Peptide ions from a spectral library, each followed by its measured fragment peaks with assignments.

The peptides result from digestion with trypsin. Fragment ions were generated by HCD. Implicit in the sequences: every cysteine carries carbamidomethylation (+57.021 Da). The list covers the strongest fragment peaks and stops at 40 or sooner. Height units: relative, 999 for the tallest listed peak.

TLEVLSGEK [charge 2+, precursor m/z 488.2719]
    101.07:54
    120.08:139
    129.10:91 "y1-H2O+"
    130.09:29 "y1-NH3+"
    143.12:102
    147.11:88 "y1+"
    148.51:42
    175.12:62
    178.32:148
    178.32:34
    187.14:999 "a2+"
    191.12:50
    197.13:51 "b2-H2O+"
    199.18:115
    201.12:43 "int LS"
    215.14:275 "b2+"
    227.18:42
    228.13:45
    229.12:36 "int EV"
    243.13:50 "int LE"
    260.20:38
    274.19:84
    288.20:36
    333.18:79 "y3+"
    344.18:50 "b3+"
    414.27:48
    420.21:186 "y4+"
    445.32:83
    533.29:203 "y5+"
    618.34:46
    632.36:190 "y6+"
    733.35:57
    743.39:124 "y7-H2O+"
    747.38:69
    748.38:150
    761.40:785 "y7+"
    804.42:41
    861.47:46
    874.49:51 "y8+"
    890.51:65
Chance of being right: 99%

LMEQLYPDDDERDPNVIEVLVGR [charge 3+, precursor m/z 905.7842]
    169.13:87
    178.32:95
    217.14:144 "a2+"
    240.10:42 "int EQ-H2O"
    245.13:95 "b2+"
    258.11:76 "int EQ"
    353.18:53 "int EQL-H2O"
    371.19:45 "int EQL"
    374.17:51 "b3+"
    389.15:68 "int MEQ"
    458.27:37
    502.23:105 "b4+"
    543.36:43 "y5+"
    605.34:30
    615.32:72 "b5+"
    672.40:32 "y6+"
    683.89:36 "y12++"
    701.35:29
    748.41:140 "y13++"
    778.38:30 "b6+"
    785.49:41 "y7+"
    791.38:90
    805.93:81 "y14++"
    843.31:52
    863.44:112 "y15++"
    920.95:43 "y16++"
    960.97:41 "y17-NH3++"
    969.48:999 "y17++"
    1006.37:32
    1042.50:35 "y18-NH3++"
    1051.01:590 "y18++"
    1095.65:168 "y10+"
    1107.55:252 "y19++"
    1162.57:37 "y20-H2O++"
    1163.07:80 "y20-NH3++"
    1171.58:68 "y20++"
    1227.10:32 "y21-H2O++"
    1236.10:139 "y21++"
    1326.64:29
    1413.67:39
Chance of being right: 99%

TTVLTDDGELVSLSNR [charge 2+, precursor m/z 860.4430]
    175.11:72 "a2+"
    175.12:53 "y1+"
    178.32:80
    185.09:247 "b2-H2O+"
    185.16:68 "int VL-CO"
    201.12:38 "int TV"
    203.10:165 "b2+"
    213.16:59 "int VL"
    215.14:49 "int LT"
    284.16:643 "b3-H2O+"
    289.16:35 "y2+"
    302.17:265 "b3+"
    314.21:50 "int TVL"
    376.19:200 "y3+"
    387.26:36 "a4+"
    397.24:35 "b4-H2O+"
    415.26:88 "b4+"
    489.28:95 "y4+"
    498.29:35 "b5-H2O+"
    576.31:607 "y5+"
    631.26:41
    675.38:286 "y6+"
    725.90:229
    750.39:40 "y14-H2O++"
    788.46:305 "y7+"
    838.92:45
    914.41:35 "b9-H2O+"
    917.50:96 "y8+"
    932.42:35 "b9+"
    974.53:446 "y9+"
    1089.55:332 "y10+"
    1197.59:38
    1204.58:578 "y11+"
    1268.63:45
    1287.62:75 "y12-H2O+"
    1305.63:999 "y12+"
    1400.70:52 "y13-H2O+"
    1418.71:477 "y13+"
    1450.79:37
    1517.78:78 "y14+"
Chance of being right: 99%

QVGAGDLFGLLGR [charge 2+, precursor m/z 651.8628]
    120.08:65 "Imm-F"
    175.12:93 "y1+"
    178.31:55
    178.32:107
    182.13:148
    183.11:189
    199.18:86 "int LL-CO"
    200.14:380 "a2+"
    210.12:107 "b2-H2O+"
    211.11:61 "b2-NH3+"
    227.18:71 "int LL"
    228.13:105 "b2+"
    232.14:108 "y2+"
    268.13:81 "b3-NH3+"
    301.11:97 "int GAGD"
    311.17:87
    338.18:52 "b4-H2O+"
    339.17:123 "b4-NH3+"
    345.22:86 "y3+"
    359.20:67
    396.19:48 "b5-NH3+"
    458.27:167
    510.23:60 "b6-H2O+"
    511.21:171 "b6-NH3+"
    515.33:324 "y5+"
    587.31:212
    614.33:52
    642.86:715 "parent-H2O++"
    662.40:357 "y6+"
    700.40:103
    775.48:343 "y7+"
    787.43:323
    890.51:152 "y8+"
    900.51:50
    947.53:457 "y9+"
    956.49:108
    997.57:74
    1018.57:91 "y10+"
    1075.59:999 "y11+"
    1174.66:54 "y12+"
Chance of being right: 99%

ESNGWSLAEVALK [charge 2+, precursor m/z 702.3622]
    129.10:46 "y1-H2O+"
    147.11:102 "y1+"
    159.09:181 "Imm-W"
    171.08:50
    178.32:65
    189.09:40 "a2+"
    199.07:69 "b2-H2O+"
    217.08:41 "b2+"
    244.17:50
    260.20:84 "y2+"
    295.10:52
    300.16:50 "int AEV"
    313.11:103 "b3-H2O+"
    331.23:167 "y3+"
    370.14:229 "b4-H2O+"
    371.19:40 "int AEVA"
    388.15:46 "b4+"
    430.30:121 "y4+"
    511.19:134
    528.22:73
    529.20:41
    539.19:49
    546.23:62
    553.30:49
    556.21:107 "b5-H2O+"
    559.34:108 "y5+"
    571.31:74
    630.38:330 "y6+"
    644.41:43
    711.44:125
    715.45:62
    743.47:270 "y7+"
    815.46:44
    828.53:99
    830.50:999 "y8+"
    858.51:49
    1014.63:43
    1016.58:191 "y9+"
    1073.60:192 "y10+"
    1187.64:59 "y11+"
Chance of being right: 99%